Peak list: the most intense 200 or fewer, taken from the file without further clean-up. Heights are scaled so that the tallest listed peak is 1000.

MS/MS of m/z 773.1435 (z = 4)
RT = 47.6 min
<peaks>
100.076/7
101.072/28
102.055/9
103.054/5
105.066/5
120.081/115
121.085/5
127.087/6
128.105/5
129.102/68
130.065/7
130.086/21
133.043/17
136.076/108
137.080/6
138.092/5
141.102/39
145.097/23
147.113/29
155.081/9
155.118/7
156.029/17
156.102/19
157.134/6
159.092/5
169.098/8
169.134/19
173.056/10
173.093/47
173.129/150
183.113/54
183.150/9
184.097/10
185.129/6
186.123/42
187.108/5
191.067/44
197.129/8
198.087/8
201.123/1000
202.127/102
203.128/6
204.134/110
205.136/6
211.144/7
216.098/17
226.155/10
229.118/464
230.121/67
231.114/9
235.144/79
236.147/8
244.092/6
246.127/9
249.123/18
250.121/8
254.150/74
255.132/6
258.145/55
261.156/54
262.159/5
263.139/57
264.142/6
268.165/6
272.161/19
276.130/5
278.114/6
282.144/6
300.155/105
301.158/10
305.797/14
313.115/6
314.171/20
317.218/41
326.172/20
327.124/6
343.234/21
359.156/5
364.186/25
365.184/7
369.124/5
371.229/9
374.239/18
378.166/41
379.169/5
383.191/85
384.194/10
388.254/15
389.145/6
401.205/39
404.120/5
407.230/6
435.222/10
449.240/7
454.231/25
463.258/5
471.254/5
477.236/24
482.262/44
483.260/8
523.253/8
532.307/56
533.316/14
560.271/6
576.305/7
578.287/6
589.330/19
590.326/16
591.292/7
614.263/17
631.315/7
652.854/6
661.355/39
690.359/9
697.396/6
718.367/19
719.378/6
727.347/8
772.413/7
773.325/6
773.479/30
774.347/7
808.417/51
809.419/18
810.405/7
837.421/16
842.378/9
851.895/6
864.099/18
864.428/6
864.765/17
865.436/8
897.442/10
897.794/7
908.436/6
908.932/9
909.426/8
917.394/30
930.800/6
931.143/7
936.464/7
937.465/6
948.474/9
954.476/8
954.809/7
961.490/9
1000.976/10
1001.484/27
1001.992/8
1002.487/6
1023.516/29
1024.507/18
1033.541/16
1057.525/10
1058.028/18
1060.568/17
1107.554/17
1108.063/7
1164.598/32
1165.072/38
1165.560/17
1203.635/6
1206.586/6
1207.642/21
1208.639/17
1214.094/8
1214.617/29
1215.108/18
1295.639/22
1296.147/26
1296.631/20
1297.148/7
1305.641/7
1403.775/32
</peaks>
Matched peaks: 147.113 = y1 +K, 204.134 = y2 +G, 317.218 = y3 +L, 388.254 = y4 +A, 532.307 = y6 +GS, 661.355 = y7 +E, 808.417 = y8 +F, 936.464 = y9 +Q, 1023.516 = y10 +S, 908.436 = y17++, 1000.976 = y18++ +K(cam), 1057.525 = y19++ +L, 1164.598 = y21++ +DV, 1214.094 = y22++ +V, 1295.639 = y23++ +Y, 864.099 = y23+++, 930.800 = y25+++ +TV, 954.476 = y26+++ +A, 229.118 = b2 +DL, 300.155 = b3 +A, 401.205 = b4 +T, 810.405 = b21+++, 129.102 = y1-H2O, 130.086 = y1-NH3, 186.123 = y2-H2O, 187.108 = y2-NH3, 371.229 = y4-NH3, 258.145 = y6-NH3++, 282.144 = b3-H2O, 383.191 = b4-H2O, 482.262 = b5-H2O, 1206.586 = b21-NH3++, 201.123 = a2, 272.161 = a3, 145.097 = internal AT-CO, 155.081 = internal AT-H2O, 157.134 = internal LA-CO, 173.093 = internal AT, 185.129 = internal LA, 198.087 = internal SQ-H2O, 216.098 = internal SQ, 235.144 = internal VY-CO, 263.139 = internal VY, 314.171 = internal VDV, 364.186 = internal TVY, 378.166 = internal YVD, 435.222 = internal ATVY, 463.258 = internal TVYV, 477.236 = internal VYVD, 101.072 = Q immonium, 102.055 = E immonium, 120.081 = F immonium, 136.076 = Y immonium, 121.085 = F immonium iso1, 137.080 = Y immonium iso1, 202.127 = a2 iso1, 203.128 = a2 iso2, 205.136 = y2 iso1, 230.121 = b2 iso1, 236.147 = internal VY-CO iso1, 264.142 = internal VY iso1, 301.158 = b3 iso1, 379.169 = internal YVD iso1, 384.194 = b4-H2O iso1, 483.260 = b5-H2O iso1, 809.419 = y8 iso1, 864.428 = y23+++ iso1, 864.765 = y23+++ iso2, 908.932 = y17++ iso1, 909.426 = y17++ iso2, 931.143 = y25+++ iso1, 937.465 = y9 iso1, 954.809 = y26+++ iso1, 1058.028 = y19++ iso1, 1296.147 = y23++ iso1
Interpretation: DLATVYVDVLK(cam)DSGRDYVSQFEGSALGK - 0.30; DLATVYVDVLKD(cam)SGRDYVSQFEGSALGK - 0.15; DLATVYVDVLKDSGRD(cam)YVSQFEGSALGK - 0.15; DLATVYVD(cam)VLKDSGRDYVSQFEGSALGK - 0.05; other - 0.35
Same sequence; the site is what is uncertain.

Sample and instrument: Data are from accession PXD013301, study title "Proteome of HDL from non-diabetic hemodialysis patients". Material from Homo sapiens was analysed. The study characterises the protein composition of HDL particles isolated from plasma of non-diabetic hemodialysis patients and compares it with HDL from healthy potential kidney donors. Label-free quantification identifies HDL proteins that are more or less abundant in hemodialysis patients. The sample: material: HDL from plasma; clinical group: hemodialysis, non-diabetic. The enzyme used for digestion was trypsin. Data acquired on Q Exactive.